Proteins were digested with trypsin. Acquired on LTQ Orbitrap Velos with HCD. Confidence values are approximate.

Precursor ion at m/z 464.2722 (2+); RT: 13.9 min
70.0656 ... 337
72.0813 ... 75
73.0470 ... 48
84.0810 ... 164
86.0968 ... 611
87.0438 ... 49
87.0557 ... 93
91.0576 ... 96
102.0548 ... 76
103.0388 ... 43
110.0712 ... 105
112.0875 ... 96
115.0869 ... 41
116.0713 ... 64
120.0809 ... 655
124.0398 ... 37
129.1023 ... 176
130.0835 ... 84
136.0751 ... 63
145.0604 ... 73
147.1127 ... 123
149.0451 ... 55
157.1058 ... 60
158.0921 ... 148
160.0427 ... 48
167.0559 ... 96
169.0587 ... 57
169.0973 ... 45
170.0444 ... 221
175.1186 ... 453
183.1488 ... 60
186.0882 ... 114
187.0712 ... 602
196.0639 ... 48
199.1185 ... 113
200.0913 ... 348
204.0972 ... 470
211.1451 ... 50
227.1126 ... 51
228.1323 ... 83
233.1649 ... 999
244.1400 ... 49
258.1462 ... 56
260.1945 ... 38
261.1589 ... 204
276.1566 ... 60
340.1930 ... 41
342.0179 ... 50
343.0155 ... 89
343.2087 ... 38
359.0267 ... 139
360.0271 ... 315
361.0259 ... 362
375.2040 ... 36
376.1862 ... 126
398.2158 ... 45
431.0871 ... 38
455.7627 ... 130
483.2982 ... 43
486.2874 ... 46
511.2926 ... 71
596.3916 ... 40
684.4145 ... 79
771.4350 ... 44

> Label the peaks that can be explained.
86.0968	imm. L/I
175.1186	y1
70.0656	imm. P
158.0921	y1-NH3
455.7627	precursor-NH3(2+)
112.0875	imm. R-NH3
102.0548	imm. E
511.2926	b5
227.1126	b2-NH3
244.1400	b2
398.2158	b4
771.4350	y7

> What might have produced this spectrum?
RSPGLLER
Probability correct: 0.95

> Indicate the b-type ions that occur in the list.
b2, b4 and b5.

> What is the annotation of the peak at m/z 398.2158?
What appears at m/z 398.2158 is b4, namely the first 4 residues (RSPG), charge 1+.

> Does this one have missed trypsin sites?
n = 1; after R1.